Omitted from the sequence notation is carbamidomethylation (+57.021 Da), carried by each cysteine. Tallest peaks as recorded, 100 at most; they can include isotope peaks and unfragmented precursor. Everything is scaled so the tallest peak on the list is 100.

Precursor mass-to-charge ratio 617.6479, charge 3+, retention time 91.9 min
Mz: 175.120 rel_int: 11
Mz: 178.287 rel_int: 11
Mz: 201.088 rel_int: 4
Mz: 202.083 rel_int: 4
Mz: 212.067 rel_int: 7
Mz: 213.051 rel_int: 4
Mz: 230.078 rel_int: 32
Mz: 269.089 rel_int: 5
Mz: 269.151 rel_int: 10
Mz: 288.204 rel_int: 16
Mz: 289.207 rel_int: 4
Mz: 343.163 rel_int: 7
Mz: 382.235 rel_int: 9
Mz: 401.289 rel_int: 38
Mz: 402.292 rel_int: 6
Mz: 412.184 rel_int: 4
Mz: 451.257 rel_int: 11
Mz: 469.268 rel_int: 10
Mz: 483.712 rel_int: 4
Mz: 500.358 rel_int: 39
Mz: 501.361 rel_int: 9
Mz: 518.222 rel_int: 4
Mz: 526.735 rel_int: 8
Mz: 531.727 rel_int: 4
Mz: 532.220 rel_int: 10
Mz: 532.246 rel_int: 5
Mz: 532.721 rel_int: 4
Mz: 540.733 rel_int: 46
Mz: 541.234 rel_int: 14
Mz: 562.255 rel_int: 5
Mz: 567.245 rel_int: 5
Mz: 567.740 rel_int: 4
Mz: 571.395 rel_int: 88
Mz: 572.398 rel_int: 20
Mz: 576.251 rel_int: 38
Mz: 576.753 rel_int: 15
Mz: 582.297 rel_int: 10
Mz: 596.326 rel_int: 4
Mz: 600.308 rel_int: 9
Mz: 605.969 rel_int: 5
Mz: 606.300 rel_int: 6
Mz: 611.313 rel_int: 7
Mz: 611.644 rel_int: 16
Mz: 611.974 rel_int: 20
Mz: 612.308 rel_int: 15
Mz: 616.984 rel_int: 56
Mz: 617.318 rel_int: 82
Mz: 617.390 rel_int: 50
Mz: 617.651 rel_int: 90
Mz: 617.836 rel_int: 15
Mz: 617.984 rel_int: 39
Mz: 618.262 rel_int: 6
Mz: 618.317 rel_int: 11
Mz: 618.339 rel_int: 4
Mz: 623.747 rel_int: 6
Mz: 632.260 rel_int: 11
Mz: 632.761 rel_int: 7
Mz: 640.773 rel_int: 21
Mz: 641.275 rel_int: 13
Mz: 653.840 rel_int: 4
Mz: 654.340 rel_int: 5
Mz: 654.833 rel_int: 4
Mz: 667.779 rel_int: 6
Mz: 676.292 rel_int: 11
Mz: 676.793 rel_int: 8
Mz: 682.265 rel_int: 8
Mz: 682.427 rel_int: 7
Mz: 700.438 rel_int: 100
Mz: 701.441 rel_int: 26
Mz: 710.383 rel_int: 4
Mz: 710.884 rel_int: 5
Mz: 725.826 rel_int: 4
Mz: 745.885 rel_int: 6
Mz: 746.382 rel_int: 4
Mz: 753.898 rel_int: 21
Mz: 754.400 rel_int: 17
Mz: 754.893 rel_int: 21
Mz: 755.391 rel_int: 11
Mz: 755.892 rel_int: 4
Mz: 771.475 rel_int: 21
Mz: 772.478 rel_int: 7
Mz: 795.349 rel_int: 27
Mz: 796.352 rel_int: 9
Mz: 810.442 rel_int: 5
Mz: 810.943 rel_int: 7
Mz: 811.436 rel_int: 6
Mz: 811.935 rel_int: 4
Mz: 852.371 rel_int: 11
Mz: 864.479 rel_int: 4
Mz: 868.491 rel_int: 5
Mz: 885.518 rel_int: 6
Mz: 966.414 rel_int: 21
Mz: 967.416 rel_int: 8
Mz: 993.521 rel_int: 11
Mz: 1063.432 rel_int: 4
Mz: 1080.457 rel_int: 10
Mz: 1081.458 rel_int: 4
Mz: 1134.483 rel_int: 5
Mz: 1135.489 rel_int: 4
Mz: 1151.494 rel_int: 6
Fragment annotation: 175.12: y1; 288.20: y2; 401.29: y3; 500.36: y4; 571.40: y5; 700.44: y6; 771.48: y7; 885.52: y8; 654.83: y12++; 754.89: y14++; 230.08: b2; 343.16: b3; 682.27: b6; 795.35: b7; 852.37: b8; 966.41: b9; 1080.46: b10; 1151.49: b11; 682.43: y6-H2O; 868.49: y8-NH3; 745.89: y14-H2O++; 212.07: b2-H2O; 213.05: b2-NH3; 412.18: b4-H2O; 1063.43: b10-NH3; 202.08: a2; 611.64: precursor-H2O+++; 611.97: precursor-NH3+++; 617.65: precursor+++; 201.09: int AE; 289.21: y2 iso1; 402.29: y3 iso1; 501.36: y4 iso1; 572.40: y5 iso1; 612.31: precursor-NH3+++ iso1; 617.98: precursor+++ iso1; 618.32: precursor+++ iso2; 701.44: y6 iso1; 746.38: y14-H2O++ iso1; 755.39: y14++ iso1; 755.89: y14++ iso2; 772.48: y7 iso1; 796.35: b7 iso1; 967.42: b9 iso1; 1081.46: b10 iso1
Ranked matches:
  DNISLDLGNNAEAVILR with an aluminium ion in place of three protons (+23.958 Da); the site is not settled	fairly confident, 90%
Source protein: Transcription termination/antitermination protein NusA (nusA, P0AFF8); Taxon: Escherichia coli

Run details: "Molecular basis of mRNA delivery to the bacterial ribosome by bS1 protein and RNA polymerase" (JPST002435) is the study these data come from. This sample is of Escherichia coli origin. Sample details: fraction: peptide SEC fraction 10. Cleaved with trypsin. Fragmentation was carried out by HCD, with Orbitrap Fusion Lumos as the instrument.